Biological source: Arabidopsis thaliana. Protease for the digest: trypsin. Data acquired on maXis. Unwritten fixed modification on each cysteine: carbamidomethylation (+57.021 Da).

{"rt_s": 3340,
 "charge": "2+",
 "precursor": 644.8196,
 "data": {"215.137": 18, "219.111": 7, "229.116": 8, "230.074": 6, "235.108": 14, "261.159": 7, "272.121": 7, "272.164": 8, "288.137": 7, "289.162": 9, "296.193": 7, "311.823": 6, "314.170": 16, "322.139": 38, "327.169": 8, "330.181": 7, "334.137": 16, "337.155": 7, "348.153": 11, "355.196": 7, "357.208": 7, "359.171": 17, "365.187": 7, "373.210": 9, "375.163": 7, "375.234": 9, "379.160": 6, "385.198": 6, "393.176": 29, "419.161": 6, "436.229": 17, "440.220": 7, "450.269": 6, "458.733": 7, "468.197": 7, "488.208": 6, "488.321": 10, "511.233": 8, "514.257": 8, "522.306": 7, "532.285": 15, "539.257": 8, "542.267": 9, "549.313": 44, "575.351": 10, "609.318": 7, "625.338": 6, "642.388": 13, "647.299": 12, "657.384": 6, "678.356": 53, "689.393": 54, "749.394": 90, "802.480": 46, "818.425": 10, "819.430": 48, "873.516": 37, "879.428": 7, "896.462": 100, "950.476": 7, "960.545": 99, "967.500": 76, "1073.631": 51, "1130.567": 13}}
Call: SAYAFAELFNR (0.99)
PTMs: none; Calculated monoisotopic mass: 1287.6248 Da; Share of listed intensity explained: 46%; Bond coverage: 8 of 10; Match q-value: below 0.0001; Precursor neutral mass: 1287.625 Da
Explained peaks:
y7+: 896.462
y6+: 749.394
y8+: 967.500
y5+: 678.356
y4+: 549.313
b3+: 322.139
b4+: 393.176
y3+: 436.229
internal AEL: 314.170
y4-NH3+: 532.285
internal AY: 235.108
y9+: 1130.567
internal FAE: 348.153
y2+: 289.162
internal AF: 219.111
y7-NH3++: 440.220
y7-NH3+: 879.428
internal LF: 261.159
y8-NH3+: 950.476
b4-H2O+: 375.163
Likely interfering peptide: TLLSAINSISLR/2 at m/z 644.38, with b2+ 215.137, y3+ 375.234, y4+ 488.321, y5+ 575.351, y6+ 689.393, y7+ 802.480, y8+ 873.516, y9+ 960.545, y10+ 1073.631